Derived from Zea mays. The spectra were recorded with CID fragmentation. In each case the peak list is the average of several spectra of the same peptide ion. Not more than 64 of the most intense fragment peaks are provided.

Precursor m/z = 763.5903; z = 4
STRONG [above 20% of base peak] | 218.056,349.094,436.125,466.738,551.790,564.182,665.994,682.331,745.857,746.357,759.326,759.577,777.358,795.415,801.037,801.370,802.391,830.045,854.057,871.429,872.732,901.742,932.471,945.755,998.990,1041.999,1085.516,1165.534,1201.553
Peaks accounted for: y6 = 682.331; y7 = 795.415; y8 = 932.471; y8²⁺ = 466.738; y10²⁺ = 551.790; y13²⁺ = 745.857; y14²⁺ = 802.391; y18³⁺ = 665.994; y19²⁺ = 1041.999; y20²⁺ = 1085.516; y21²⁺ = 1165.534; y21³⁺ = 777.358; y22³⁺ = 801.037; y23³⁺ = 830.045; y25³⁺ = 872.732; y26³⁺ = 901.742; b2 = 218.056; b3 = 349.094; b4 = 436.125; b6 = 564.182; prec-NH3⁴⁺ = 759.326; y13²⁺ iso1 = 746.357; prec-NH3⁴⁺ iso1 = 759.577; y22³⁺ iso1 = 801.370
Proposed sequence: C(cam)GMSGASAC(cam)SSPASHLSWDGIHLTEAAYK
Confidence in the match: 99%
Chemical formula: C128H195N37O44S3
Residues whose order the peaks leave open: C1-G2, G5-A6, P12-H15, S17-D19, G20-I21, T24-K29